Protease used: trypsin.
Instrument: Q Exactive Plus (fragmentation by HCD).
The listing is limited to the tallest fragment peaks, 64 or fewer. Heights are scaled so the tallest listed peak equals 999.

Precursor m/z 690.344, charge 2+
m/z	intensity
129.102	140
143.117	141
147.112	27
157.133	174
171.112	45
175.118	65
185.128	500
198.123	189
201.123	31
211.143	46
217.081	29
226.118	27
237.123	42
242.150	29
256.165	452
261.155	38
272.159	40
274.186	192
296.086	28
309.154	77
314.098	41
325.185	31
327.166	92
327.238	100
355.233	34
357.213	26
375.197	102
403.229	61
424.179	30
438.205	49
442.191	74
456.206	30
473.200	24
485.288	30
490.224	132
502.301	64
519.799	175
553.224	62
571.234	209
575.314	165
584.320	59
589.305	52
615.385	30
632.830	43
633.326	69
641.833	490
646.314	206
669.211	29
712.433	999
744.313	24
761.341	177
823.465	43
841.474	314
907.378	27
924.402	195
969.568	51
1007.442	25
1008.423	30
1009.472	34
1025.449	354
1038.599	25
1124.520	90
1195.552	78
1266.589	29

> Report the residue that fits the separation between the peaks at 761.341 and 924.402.
The observed gap, 163.061, agrees with the residue mass of tyrosine (Y), 163.063.

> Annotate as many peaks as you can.
147.112 y1 +K, 261.155 y2 +N, 375.197 y3 +N, 490.224 y4 +D, 646.314 y6 +GV, 761.341 y7 +N[+0.9840], 924.402 y8 +Y, 1025.449 y9 +T, 1124.520 y10 +V, 1195.552 y11 +A, 1266.589 y12 +A, 185.128 b2 +LA, 256.165 b3 +A, 355.233 b4 +V, 129.102 y1-H2O, 473.200 y4-NH3, 744.313 y7-NH3, 907.378 y8-NH3, 1007.442 y9-H2O, 1008.423 y9-NH3, 157.133 a2, 327.238 a4, 242.150 internal AAV, 272.159 internal AVT

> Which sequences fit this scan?
LAAVTYN[+0.9840]GVDNNK (confidence 99%)

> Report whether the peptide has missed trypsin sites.
None present.